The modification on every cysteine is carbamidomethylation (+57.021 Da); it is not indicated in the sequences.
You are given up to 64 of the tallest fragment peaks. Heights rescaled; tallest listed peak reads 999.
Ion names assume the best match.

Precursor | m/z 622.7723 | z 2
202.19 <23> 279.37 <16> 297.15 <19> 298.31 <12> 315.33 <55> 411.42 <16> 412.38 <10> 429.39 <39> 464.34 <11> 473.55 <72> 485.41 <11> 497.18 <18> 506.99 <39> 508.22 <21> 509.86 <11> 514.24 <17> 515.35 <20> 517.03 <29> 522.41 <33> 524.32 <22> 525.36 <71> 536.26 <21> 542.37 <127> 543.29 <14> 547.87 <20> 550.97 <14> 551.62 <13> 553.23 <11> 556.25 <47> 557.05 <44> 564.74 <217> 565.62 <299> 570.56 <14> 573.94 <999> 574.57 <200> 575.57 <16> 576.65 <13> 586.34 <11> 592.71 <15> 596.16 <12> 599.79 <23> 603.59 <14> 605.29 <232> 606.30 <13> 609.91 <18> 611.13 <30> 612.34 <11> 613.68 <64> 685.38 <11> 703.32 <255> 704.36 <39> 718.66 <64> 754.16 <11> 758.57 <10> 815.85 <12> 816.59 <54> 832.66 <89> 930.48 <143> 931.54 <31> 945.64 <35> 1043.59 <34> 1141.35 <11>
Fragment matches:
| m/z | ion |
|---|---|
| 202.19 | b2+ |
| 315.33 | b3+ |
| 429.39 | b4+ |
| 473.55 | y8-H3PO4++ |
| 517.03 | y9-H3PO4++ |
| 522.41 | y8++ |
| 524.32 | b5-H2O+ |
| 525.36 | b5-NH3+ |
| 536.26 | y4+ |
| 542.37 | b5+ |
| 543.29 | b5+ iso1 |
| 565.62 | y9++ |
| 573.94 | precursor-H3PO4++ |
| 605.29 | y5-H3PO4+ |
| 606.30 | y5-H3PO4+ iso1 |
| 703.32 | y5+ |
| 704.36 | y5+ iso1 |
| 832.66 | y7-H3PO4+ |
| 930.48 | y7+ |
| 931.54 | y7+ iso1 |
| 945.64 | y8-H3PO4+ |
| 1043.59 | y8+ |
Sequence: NSLNIS[+79.9663]M[+15.9949]RDV
Match confidence: 99%
Not ruled out: nothing close
PTMs: phosphorylation on S6 and oxidation on M7
Formula: C46H82N15O21PS
Theoretical neutral mass: 1243.5268 Da
Mass error: +2.6 ppm
Species: Arabidopsis thaliana
Order taken from the database: M7-V10

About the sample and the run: The biological material was derived from Arabidopsis thaliana. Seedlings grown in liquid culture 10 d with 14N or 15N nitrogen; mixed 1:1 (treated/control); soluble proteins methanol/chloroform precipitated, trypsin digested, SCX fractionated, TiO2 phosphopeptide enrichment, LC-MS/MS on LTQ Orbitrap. The sample: strain: Columbia-0; genotype: wild type; time: 10 d growth, 5 min treatment; medium: modified Murashige and Skoog liquid medium with 1% sucrose; extract: soluble fraction, phosphopeptides enriched by TiO2; fraction: SCX fraction 5. Recorded on LTQ Orbitrap. MS2 resolution: low (0.5 m/z tolerance).